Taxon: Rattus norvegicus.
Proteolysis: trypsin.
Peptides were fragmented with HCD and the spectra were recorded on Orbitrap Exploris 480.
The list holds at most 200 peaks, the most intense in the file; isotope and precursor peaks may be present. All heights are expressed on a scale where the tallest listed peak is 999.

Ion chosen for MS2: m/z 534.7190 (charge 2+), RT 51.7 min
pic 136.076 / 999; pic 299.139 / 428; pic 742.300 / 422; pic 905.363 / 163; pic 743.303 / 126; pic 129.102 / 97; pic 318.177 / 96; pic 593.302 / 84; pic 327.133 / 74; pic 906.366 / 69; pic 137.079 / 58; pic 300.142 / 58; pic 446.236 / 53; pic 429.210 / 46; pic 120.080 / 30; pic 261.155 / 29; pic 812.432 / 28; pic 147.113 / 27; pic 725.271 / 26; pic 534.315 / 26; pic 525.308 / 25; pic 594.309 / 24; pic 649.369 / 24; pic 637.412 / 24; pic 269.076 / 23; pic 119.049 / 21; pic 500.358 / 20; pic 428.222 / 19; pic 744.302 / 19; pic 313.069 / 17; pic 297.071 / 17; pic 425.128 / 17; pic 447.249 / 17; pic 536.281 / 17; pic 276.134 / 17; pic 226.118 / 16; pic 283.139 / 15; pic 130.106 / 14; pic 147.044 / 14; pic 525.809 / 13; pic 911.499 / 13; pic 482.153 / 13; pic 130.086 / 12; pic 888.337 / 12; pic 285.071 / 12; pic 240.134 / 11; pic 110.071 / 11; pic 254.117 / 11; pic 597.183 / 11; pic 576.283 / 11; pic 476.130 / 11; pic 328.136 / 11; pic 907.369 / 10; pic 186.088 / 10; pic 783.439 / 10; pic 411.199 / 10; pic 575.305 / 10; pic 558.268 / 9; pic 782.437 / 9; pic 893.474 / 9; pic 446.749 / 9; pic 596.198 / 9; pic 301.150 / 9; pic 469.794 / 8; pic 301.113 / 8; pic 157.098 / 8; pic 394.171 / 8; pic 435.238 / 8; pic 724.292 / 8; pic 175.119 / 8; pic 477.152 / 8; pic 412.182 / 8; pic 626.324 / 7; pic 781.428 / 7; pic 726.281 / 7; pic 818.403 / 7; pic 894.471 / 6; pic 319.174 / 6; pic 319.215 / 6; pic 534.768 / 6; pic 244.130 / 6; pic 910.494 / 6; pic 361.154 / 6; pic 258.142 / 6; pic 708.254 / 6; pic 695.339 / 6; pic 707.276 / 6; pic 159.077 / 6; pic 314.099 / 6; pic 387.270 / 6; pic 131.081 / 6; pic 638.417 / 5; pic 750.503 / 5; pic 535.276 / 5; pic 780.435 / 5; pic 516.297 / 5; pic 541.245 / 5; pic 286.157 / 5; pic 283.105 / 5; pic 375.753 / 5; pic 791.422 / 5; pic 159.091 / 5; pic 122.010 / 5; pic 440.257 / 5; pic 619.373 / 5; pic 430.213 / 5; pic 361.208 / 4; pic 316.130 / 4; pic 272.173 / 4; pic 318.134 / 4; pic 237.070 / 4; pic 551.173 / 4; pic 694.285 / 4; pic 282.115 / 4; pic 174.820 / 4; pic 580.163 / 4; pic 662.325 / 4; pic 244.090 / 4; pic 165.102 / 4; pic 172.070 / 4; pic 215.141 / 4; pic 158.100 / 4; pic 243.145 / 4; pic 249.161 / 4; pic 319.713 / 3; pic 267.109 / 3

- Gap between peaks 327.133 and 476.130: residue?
  The spacing of 148.997 matches cysteine (C) with methylthio (MMTS) blocking, whose residue mass is 148.997.

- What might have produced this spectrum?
  YYC(mmts)FQGNK
ID confidence: almost certain
Runners-up: none close

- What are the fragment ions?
  120.080 [imm(F)] | 129.102 [y1-H2O] | 130.086 [y1-NH3] | 130.106 [y1-H2O+i] | 136.076 [imm(Y)] | 137.079 [imm(Y)+i] | 147.113 [y1] | 172.070 [int. GN] | 186.088 [int. QG] | 243.145 [y2-H2O] | 244.130 [y2-NH3] | 261.155 [y2] | 269.076 [int. C(mmts)F-CO] | 276.134 [int. FQ] | 285.071 [int. YC(mmts)-CO] | 297.071 [int. C(mmts)F] | 299.139 [a2] | 300.142 [a2+i] | 301.150 [y3-NH3] | 313.069 [int. YC(mmts)] | 318.177 [y3] | 327.133 [b2] | 328.136 [b2+i] | 425.128 [int. C(mmts)FQ] | 428.222 [y4-H2O] | 429.210 [y4-NH3] | 430.213 [y4-NH3+i] | 446.236 [y4] | 476.130 [b3] | 482.153 [int. C(mmts)FQG] | 576.283 [y5-NH3] | 593.302 [y5] | 594.309 [y5+i] | 725.271 [y6-NH3] | 726.281 [y6-NH3+i] | 742.300 [y6] | 743.303 [y6+i] | 744.302 [y6+2i] | 888.337 [y7-NH3] | 905.363 [y7] | 906.366 [y7+i] | 907.369 [y7+2i]

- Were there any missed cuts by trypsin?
  Missed sites: 0.

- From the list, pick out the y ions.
  y1, y2, y3, y4, y5, y6 and y7.

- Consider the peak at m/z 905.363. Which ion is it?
  Peak at m/z 905.363, assigned y7: the last 7 residues (YCFQGNK), charge 1+.